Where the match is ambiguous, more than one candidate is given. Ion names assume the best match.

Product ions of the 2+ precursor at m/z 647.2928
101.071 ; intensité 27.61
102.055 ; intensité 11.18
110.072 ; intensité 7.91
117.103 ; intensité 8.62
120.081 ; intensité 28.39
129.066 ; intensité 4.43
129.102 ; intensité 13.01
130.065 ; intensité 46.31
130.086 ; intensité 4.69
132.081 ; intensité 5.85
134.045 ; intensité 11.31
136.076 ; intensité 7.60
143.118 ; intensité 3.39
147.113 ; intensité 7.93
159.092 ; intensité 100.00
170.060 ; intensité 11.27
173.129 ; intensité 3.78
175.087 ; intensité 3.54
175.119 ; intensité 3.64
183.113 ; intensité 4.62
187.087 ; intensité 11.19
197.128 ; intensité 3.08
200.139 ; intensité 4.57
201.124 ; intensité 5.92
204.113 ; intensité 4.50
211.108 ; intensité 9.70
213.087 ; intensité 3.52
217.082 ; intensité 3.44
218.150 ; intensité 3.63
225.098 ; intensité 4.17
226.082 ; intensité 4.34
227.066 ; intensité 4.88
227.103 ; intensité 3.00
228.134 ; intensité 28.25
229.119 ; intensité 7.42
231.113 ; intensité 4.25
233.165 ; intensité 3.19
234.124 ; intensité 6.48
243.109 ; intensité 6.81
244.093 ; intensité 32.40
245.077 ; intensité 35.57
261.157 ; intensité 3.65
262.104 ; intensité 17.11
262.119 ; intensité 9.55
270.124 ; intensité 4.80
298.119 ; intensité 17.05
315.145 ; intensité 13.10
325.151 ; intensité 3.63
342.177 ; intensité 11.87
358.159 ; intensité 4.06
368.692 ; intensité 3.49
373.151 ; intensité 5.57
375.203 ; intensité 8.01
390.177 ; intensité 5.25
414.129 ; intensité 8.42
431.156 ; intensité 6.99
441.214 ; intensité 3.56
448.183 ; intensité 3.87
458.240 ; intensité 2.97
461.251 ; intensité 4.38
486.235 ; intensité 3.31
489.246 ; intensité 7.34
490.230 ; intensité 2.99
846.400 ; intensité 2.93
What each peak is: 134.045 -> y1; 262.104 -> y2; 448.183 -> y3; 228.134 -> b2; 342.177 -> b3; 489.246 -> b4; 846.400 -> b7; 244.093 -> y2-H2O; 245.077 -> y2-NH3; 431.156 -> y3-NH3; 211.108 -> b2-NH3; 325.151 -> b3-NH3; 200.139 -> a2; 461.251 -> a4; 201.124 -> LD-CO internal; 229.119 -> LD internal; 234.124 -> NF-CO internal; 243.109 -> QN internal; 262.119 -> NF internal; 315.145 -> WQ internal; 358.159 -> LDE internal; 375.203 -> NFL internal; 390.177 -> QNF internal; 490.230 -> NFLD internal; 101.071 -> imm. Q; 102.055 -> imm. E; 120.081 -> imm. F; 159.092 -> imm. W
Sequence: VQNFLDEWQD (prob. 99%)
Modified residues: none
Molecular formula: C58H80N14O20
Monoisotopic mass: 1292.5673 Da
Precursor mass error: +2.9 ppm
Bonds covered: 6 of 9
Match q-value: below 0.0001
Source protein: Fructose-1,6-bisphosphatase class 1 (fbp, B6EPV3)
Measured neutral mass: 1292.571 Da

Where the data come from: The sample was taken from Aliivibrio salmonicida LFI1238. Recorded for this sample: strain: LFI1238; medium: minimal medium with 1% beta-chitin as sole carbon source; time: mid-exponential phase. enzyme=trypsin. Run on Q Exactive, fragmented with HCD.